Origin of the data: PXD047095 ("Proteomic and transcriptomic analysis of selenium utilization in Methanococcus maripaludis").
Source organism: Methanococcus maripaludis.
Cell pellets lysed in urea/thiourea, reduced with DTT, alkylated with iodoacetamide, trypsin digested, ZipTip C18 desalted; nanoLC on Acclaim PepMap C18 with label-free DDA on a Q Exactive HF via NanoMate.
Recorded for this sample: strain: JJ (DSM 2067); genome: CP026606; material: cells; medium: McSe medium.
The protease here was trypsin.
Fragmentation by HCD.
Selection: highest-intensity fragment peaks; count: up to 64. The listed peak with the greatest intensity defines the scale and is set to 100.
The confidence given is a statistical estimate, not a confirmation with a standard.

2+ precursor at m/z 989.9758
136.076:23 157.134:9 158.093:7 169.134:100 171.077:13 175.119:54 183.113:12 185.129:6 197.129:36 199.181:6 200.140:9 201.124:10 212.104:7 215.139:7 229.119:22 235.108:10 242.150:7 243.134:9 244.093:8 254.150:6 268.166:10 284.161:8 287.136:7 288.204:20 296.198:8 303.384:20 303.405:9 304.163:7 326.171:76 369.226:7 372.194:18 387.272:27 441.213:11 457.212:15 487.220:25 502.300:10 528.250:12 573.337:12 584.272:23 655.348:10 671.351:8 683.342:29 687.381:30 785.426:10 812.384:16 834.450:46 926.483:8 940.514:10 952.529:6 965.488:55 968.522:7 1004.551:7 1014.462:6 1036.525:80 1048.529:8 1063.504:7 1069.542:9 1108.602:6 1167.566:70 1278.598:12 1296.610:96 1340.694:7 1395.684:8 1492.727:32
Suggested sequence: [Gln->pyro-Glu]-QFLDPVEMAMFNADVIR
Reliability: high
Modified residues: cyclisation to pyroglutamate on the N-terminus | Elemental formula: C89H135N21O26S2 | Explained intensity: 75% | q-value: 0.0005 | Source protein: F420-dependent methylenetetrahydromethanopterin dehydrogenase (mtd, Q6M099) | Residues: 126-142 | Organism: Methanococcus maripaludis | Stretches of unproven order: Q1-L3
Fragment assignments: 158.093 (y1-17), 169.134 (PV-28 internal), 175.119 (y1), 197.129 (PV internal), 201.124 (LD-28 internal), 229.119 (LD internal), 288.204 (y2), 326.171 (LDP internal), 372.194 (b3), 387.272 (y3), 457.212 (PVEM internal), 487.220 (b4), 502.300 (y4), 528.250 (PVEMA internal), 573.337 (y5), 584.272 (b5), 655.348 (a6), 683.342 (b6), 687.381 (y6), 812.384 (b7), 834.450 (y7), 965.488 (y8), 1014.462 (b9), 1036.525 (y9), 1167.566 (y10), 1278.598 (y11-18), 1296.610 (y11), 1395.684 (y12), 1492.727 (y13)